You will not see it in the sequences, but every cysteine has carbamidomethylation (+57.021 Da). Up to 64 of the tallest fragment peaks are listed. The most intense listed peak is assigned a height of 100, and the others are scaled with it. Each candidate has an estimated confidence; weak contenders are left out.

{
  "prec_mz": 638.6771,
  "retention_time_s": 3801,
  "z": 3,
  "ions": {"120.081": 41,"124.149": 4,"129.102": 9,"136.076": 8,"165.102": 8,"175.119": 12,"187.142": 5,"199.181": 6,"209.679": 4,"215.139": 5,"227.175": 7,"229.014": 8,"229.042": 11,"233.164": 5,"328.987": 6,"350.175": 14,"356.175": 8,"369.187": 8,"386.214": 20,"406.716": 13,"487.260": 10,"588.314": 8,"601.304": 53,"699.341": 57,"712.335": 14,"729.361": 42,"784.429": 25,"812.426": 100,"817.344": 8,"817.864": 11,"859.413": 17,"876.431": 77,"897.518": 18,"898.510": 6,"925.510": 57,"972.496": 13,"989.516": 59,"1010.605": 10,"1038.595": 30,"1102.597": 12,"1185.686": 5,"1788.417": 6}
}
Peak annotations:
175.119 → y1
386.214 → y3
487.260 → y4
601.304 → y5
729.361 → y6
876.431 → y7
989.516 → y8
1102.597 → y9
699.341 → b6
350.175 → b6^2
812.426 → b7
406.716 → b7^2
925.510 → b8
1038.595 → b9
369.187 → y3-NH3
712.335 → y6-NH3
859.413 → y7-NH3
972.496 → y8-NH3
120.081 → b2-NH3^2
784.429 → a7
897.518 → a8
199.181 → internal LI-CO
227.175 → internal LI
Possible peptides:
1. VREEGQLILFQNTPNR	confident
Formula: C83H136N26O26; Calculated monoisotopic mass: 1913.0119 Da; Mass error: -1.3 ppm; Matched intensity: 84%; Bond coverage: 9 of 15; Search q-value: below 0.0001; Protein: 85/88 kDa calcium-independent phospholipase A2 (PLA2G6, O60733); Position in protein: 38-53

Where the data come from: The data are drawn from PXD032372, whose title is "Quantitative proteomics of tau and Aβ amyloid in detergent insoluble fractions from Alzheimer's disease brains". Source species: Homo sapiens. Sample conditions: material: frontal cortex; clinical group: Alzheimer's disease. Protein digestion was performed with trypsin. Note that the data were acquired on Orbitrap Eclipse with HCD fragmentation.